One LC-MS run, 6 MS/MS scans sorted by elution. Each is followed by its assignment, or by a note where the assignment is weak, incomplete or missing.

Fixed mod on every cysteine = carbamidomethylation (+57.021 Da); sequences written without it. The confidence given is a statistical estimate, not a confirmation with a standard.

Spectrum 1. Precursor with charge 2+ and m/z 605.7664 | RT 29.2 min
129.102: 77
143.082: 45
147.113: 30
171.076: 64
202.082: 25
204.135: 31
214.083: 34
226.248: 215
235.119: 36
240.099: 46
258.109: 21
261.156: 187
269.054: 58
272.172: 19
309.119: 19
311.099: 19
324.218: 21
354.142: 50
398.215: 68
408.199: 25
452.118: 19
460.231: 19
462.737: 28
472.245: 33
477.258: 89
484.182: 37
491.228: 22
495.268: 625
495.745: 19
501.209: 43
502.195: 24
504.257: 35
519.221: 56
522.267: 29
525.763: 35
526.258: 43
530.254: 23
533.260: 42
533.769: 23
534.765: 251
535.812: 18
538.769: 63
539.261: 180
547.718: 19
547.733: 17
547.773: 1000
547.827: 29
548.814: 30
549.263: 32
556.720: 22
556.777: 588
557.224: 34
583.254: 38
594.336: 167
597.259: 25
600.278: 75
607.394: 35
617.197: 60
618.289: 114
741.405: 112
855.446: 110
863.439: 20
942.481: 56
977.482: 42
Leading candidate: S[+79.9663]TSNFVPHGGK (90%); alternatively ST[+79.9663]SNFVPHGGK (10%)
Cleavages seen: 10 of 10
Explained peaks for the first candidate:
y5	495.27
precursor-H3PO4++	556.78
y3	261.16
y6	594.34
b6-H3PO4	618.29
y7	741.41
y8	855.45
y1-H2O	129.10
y4	398.22
b2-H3PO4	171.08
b5	617.20
b2	269.05
y9	942.48
b5-H3PO4	519.22
internal PH	235.12
y2	204.14
y1	147.11
y10++	522.27
y9-H2O++	462.74
precursor-NH3++	597.26
internal SN	202.08
b3-H3PO4	258.11
b4-H2O	452.12

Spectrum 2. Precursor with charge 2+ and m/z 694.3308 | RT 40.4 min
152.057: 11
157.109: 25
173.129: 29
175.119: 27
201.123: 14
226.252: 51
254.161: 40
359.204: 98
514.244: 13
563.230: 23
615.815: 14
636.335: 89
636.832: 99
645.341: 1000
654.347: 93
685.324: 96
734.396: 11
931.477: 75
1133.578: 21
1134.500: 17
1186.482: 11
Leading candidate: RPAYFVQS[+79.9663]PSR (99%)
Cleavages seen: 4 of 10
Explained peaks:
precursor-H3PO4++	645.34
y3	359.20
precursor-H2O++	685.32
b8-H3PO4	931.48
b2	254.16
y1	175.12
y1-H2O	157.11
y10-H3PO4	1133.58
y9	1134.50
b6	734.40

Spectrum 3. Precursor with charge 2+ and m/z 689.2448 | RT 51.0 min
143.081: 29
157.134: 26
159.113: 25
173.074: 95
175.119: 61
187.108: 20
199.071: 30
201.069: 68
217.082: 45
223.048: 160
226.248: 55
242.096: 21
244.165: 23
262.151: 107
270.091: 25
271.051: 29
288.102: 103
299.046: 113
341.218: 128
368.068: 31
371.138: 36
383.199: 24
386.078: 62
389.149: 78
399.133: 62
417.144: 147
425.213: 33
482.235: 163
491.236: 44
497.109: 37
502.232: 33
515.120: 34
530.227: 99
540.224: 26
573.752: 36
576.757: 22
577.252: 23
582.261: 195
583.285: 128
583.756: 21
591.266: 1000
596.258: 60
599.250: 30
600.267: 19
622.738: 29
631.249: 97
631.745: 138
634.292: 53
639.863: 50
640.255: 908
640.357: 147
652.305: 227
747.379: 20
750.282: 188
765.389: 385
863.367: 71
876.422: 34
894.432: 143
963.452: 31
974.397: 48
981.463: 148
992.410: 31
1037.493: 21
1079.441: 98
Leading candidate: S[+79.9663]MSELS[+79.9663]TGYSR (98%)
Cleavages seen: 9 of 10
Protein match: Alkaline/neutral invertase CINV1 (CINV1, Q9LQF2)
Organism: Arabidopsis thaliana
Explained peaks:
precursor-H3PO4++	640.26
y7-H3PO4	765.39
y6-H3PO4	652.31
y6	750.28
y4	482.24
y9-H3PO4	981.46
b4-H3PO4	417.14
y8-H3PO4	894.43
y5	583.29
b2	299.05
y2	262.15
b3-H3PO4	288.10
b5-H3PO4	530.23
y9	1079.44
y7	863.37
b2-H3PO4	201.07
b3	386.08
y1	175.12
y8-H2O	974.40
internal SE	217.08
y9-H3PO4++	491.24
b4-H2O	497.11
b4	515.12
y3	425.21
b3-H2O	368.07
y8	992.41
internal SE-H2O	199.07
a2	271.05
y9++	540.22
y7-H3PO4++	383.20

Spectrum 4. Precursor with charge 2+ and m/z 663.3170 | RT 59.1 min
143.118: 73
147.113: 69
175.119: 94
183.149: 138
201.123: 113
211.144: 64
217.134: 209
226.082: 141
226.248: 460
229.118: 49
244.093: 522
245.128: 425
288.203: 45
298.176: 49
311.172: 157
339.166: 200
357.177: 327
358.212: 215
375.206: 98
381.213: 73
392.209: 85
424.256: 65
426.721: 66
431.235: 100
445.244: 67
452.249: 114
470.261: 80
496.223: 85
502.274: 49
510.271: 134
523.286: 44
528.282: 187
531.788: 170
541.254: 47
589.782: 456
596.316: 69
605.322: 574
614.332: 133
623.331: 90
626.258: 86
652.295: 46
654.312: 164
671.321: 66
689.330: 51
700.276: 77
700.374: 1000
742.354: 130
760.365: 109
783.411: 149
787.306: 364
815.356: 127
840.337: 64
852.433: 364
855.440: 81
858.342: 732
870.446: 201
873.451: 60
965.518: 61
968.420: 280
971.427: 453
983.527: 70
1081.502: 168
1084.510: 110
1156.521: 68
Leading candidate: FPIST[+79.9663]PTAGAQR (99%)
Cleavages seen: 8 of 11
Explained peaks:
y7	700.37
y11++	589.78
b2	245.13
y9	968.42
b3	358.21
a2	217.13
y9-H3PO4	870.45
b5-H3PO4	528.28
y10	1081.50
precursor-H2O++	654.31
y8-H3PO4	783.41
precursor-H3PO4++	614.33
y4	431.24
y1	175.12
b5	626.26
y8-H3PO4++	392.21
y10-H3PO4	983.53
b4	445.24
y5	502.27
internal PIS	298.18
y10++	541.25

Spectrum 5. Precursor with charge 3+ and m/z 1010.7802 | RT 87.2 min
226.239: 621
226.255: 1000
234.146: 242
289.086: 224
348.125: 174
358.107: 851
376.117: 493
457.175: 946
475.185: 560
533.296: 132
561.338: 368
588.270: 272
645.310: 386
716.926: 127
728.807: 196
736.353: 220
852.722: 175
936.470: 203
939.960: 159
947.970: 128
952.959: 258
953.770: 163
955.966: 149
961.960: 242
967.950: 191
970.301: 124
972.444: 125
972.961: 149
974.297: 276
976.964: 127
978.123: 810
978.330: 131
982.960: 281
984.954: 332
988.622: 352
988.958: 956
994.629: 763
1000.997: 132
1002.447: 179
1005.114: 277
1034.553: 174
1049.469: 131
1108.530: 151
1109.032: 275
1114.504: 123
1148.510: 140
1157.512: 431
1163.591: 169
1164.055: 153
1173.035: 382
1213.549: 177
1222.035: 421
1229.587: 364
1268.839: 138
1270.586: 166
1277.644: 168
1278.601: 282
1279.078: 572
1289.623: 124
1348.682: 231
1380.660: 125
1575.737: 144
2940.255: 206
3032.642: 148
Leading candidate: [+42.0106]-MDSVIESEEGLKVDS[+79.9663]PNRADAETSNSK (90%)
Cleavages seen: 11 of 26
Explained peaks:
b4-H2O	457.18
b3-H2O	358.11
precursor-H3PO4+++	978.12
b4	475.19
b3	376.12
y21++	1157.51
y22++	1222.04
y12++	645.31
y22-H3PO4++	1173.04
y23-H3PO4++	1229.59
y18++	984.95
precursor-NH3+++	1005.11
y21-H3PO4++ M+1	1109.03
b5	588.27
y2	234.15
b2	289.09
y7	736.35
y13++	728.81
a3	348.13
y21-H3PO4++	1108.53
y21-H2O++	1148.51
y19++	1049.47
y12	1289.62

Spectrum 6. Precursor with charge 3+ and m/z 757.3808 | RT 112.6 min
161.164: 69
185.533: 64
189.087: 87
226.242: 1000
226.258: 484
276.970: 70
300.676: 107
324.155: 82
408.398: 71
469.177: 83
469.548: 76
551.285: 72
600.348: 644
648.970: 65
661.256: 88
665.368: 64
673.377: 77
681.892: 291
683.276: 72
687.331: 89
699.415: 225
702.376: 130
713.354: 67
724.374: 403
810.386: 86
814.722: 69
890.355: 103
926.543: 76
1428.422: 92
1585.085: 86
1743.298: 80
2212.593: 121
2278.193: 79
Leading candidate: SASGPLS[+79.9663]PMPPELNIVPVATGR (35%); alternatively S[+79.9663]ASGPLSPMPPELNIVPVATGR (20%); alternatively SAS[+79.9663]GPLSPMPPELNIVPVATGR (10%); alternatively none of these (35%)
Explained peaks for the first candidate:
y6	600.35
y13++	681.89
y7	699.42
y6++	300.68
b9-H2O	890.36
b9-H3PO4	810.39
internal PPE	324.16
y13-NH3++	673.38
y9	926.54
internal PPELN	551.29

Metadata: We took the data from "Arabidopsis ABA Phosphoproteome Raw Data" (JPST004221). Sample source (organism): Arabidopsis thaliana. The study tracks how the Arabidopsis phosphoproteome responds to abscisic acid over time in shoots and roots. Two-week-old wild-type Col-0 seedlings were treated with 50 µM ABA for 0, 15, 30 and 90 min, with three independent biological replicates per condition. Sample conditions: strain: Col-0; genotype: wild type; material: root; treatment: abscisic acid (ABA); dose: 50 µM; time: 0 min; extract: phosphopeptide enrichment (HAMMOC). Proteolytic enzyme: trypsin. Fragment spectra were generated by HCD and measured on Q Exactive.